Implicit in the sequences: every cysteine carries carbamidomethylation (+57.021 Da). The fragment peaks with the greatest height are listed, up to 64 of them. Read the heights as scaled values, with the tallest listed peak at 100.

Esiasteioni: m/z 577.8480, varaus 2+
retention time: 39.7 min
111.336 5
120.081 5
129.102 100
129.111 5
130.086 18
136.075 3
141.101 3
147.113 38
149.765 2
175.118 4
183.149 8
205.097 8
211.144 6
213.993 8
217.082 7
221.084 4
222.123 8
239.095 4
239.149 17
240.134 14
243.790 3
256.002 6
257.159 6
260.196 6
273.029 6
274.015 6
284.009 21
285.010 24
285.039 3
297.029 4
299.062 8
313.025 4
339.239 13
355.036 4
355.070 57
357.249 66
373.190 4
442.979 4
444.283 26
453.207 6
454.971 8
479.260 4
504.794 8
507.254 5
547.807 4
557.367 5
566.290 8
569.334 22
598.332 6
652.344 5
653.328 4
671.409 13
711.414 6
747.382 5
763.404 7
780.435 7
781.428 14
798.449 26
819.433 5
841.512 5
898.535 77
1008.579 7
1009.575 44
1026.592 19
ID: KQGGLNLSPLK (very high, 99%)
Modifications: none
Formula: C51H91N15O15
Mass error: -0.4 ppm
Explained intensity: 67%
Cleavages seen: 9 of 10
Source protein: Protein CMSS1 (CMSS1, Q9BQ75)
Taxon: Homo sapiens
Measured neutral mass: 1153.681 Da
Assigned peaks:
- y1-H2O, 129.102
- y1-NH3, 130.086
- y1, 147.113
- internal-PL-CO, 183.149
- internal-PL, 211.144
- b2-H2O, 239.149
- b2-NH3, 240.134
- b2, 257.159
- y2, 260.196
- y3-H2O, 339.239
- y3, 357.249
- y4, 444.283
- b10 2+, 504.794
- y5, 557.367
- parent-NH3 2+, 569.334
- b6, 598.332
- y6, 671.409
- b7, 711.414
- b8-H2O, 780.435
- b8-NH3, 781.428
- b8, 798.449
- y8, 841.512
- y9, 898.535
- b10, 1008.579
- y10-NH3, 1009.575
- y10, 1026.592

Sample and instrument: The sample comes from Homo sapiens. MS2 fragmentation method: HCD.